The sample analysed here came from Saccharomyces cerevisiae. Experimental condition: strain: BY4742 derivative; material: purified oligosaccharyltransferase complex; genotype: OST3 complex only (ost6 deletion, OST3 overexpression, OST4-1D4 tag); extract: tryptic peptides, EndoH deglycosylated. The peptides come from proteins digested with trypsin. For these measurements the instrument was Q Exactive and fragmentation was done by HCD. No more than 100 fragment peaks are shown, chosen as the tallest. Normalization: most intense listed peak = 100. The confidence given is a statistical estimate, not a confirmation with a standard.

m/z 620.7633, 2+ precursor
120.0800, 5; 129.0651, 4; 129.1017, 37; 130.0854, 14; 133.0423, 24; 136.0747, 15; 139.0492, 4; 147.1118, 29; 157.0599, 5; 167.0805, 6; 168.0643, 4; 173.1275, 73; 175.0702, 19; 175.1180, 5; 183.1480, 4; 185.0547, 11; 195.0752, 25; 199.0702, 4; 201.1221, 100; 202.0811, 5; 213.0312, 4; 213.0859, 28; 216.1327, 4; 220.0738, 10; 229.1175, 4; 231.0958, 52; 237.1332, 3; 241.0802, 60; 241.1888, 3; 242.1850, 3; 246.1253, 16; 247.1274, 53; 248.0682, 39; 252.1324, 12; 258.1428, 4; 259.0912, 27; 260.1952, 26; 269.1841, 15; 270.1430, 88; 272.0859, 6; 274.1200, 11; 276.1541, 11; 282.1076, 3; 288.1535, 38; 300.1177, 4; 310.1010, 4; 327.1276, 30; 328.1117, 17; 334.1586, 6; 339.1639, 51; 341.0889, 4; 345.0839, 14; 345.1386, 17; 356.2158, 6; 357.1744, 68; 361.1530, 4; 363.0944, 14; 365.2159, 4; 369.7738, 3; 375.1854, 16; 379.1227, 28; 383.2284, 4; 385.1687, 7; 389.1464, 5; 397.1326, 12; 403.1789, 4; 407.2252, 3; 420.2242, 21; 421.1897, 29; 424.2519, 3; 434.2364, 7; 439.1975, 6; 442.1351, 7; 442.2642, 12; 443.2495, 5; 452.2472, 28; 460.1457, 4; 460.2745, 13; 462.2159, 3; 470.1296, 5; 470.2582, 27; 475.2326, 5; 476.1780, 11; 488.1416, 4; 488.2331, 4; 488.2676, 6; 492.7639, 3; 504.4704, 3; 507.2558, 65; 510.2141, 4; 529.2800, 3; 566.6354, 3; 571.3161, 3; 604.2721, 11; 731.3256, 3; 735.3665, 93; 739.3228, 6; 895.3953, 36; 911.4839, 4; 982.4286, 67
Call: EESC(+57.02)LDSC(+57.02)LK (99%)
PTMs: carbamidomethylation on C4 and carbamidomethylation on C8
Chemical formula: C48H81N13O21S2
Monoisotopic mass: 1239.5111 Da
Backbone bonds with an ion: 7 of 9
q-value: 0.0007
Precursor neutral mass: 1239.512 Da
Order not fixed by the main ion series: L5-D6
What each peak is:
y1-H2O: 129.1017
y1-NH3: 130.0854
immonium C(cam): 133.0423
y1: 147.1118
a2: 231.0958
b2-H2O: 241.0802
y2-H2O: 242.1850
b2: 259.0912
y2: 260.1952
b3-H2O: 328.1117
internal DSC(+57.02)-H2O: 345.0839
internal SC(+57.02)L: 361.1530
internal DSC(+57.02): 363.0944
internal C(+57.02)LD: 389.1464
y3: 420.2242
y7-H2O 2+: 439.1975
internal SC(+57.02)LD: 476.1780
b4-H2O: 488.1416
y4: 507.2558
y5-H2O: 604.2721
y6: 735.3665
y7: 895.3953
y8: 982.4286